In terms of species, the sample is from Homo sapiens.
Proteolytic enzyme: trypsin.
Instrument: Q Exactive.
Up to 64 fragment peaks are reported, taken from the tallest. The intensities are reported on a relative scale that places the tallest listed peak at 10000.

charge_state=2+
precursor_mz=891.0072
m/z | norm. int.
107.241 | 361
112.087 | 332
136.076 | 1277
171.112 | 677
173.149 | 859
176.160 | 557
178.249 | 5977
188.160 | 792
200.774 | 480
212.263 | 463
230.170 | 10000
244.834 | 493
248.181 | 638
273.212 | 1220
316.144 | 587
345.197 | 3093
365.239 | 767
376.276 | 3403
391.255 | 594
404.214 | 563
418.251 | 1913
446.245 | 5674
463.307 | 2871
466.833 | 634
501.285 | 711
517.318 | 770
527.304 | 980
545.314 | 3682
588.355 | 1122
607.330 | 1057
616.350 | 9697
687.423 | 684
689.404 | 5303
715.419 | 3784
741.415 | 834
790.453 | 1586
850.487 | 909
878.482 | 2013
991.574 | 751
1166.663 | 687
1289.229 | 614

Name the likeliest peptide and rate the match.
(tmt)-DTVAVYLTPESK(tmt)
Certainty: very strong, 99%

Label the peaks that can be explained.
  136.076 imm. Y
  171.112 int(VA)
  230.170 tag ion
  345.197 b1
  376.276 y1
  418.251 a2
  446.245 b2
  463.307 y2
  517.318 a3
  527.304 b3-H2O
  545.314 b3
  588.355 a4
  616.350 b4
  687.423 a5
  689.404 y4
  715.419 b5
  790.453 y5
  850.487 a6
  878.482 b6
  991.574 b7

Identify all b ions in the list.
b1, b2, b3, b4, b5, b6 and b7.